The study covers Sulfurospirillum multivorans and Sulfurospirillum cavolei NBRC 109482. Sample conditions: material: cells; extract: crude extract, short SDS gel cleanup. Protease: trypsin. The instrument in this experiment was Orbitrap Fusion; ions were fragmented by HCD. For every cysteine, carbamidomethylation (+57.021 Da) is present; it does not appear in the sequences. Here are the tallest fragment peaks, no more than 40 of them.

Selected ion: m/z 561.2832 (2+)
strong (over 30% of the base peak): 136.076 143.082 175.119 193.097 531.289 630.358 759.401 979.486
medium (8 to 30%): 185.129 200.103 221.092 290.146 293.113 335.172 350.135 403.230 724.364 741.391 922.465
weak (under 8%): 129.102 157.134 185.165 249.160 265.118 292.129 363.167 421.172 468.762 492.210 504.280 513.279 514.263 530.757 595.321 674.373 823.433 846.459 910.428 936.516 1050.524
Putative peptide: AAGYEVQIDR
Confidence in the match: 0.99
Molecular formula: C48H76N14O17; Calculated mass: 1120.5513 Da; Intensity explained: 87%; Bond coverage: 9 of 9; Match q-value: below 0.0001; Species: Sulfurospirillum multivorans; Precursor neutral mass: 1120.552 Da; Order taken from the database: none
Fragment ions: y1 +R (175.119); y2 +D (290.146); y3 +I (403.230); y4 +Q (531.289); y5 +V (630.358); y6 +E (759.401); y7 +Y (922.465); y8 +G (979.486); y9 +A (1050.524); b2 +AA (143.082); b3 +G (200.103); b4 +Y (363.167); b5 +E (492.210); y4-H2O (513.279); y4-NH3 (514.263); y6-H2O (741.391); a4 (335.172); GY-CO internal (193.097); GY internal (221.092); YE-CO internal (265.118); AGY internal (292.129); YE internal (293.113); GYE internal (350.135); AGYE internal (421.172); Imm-Y (136.076)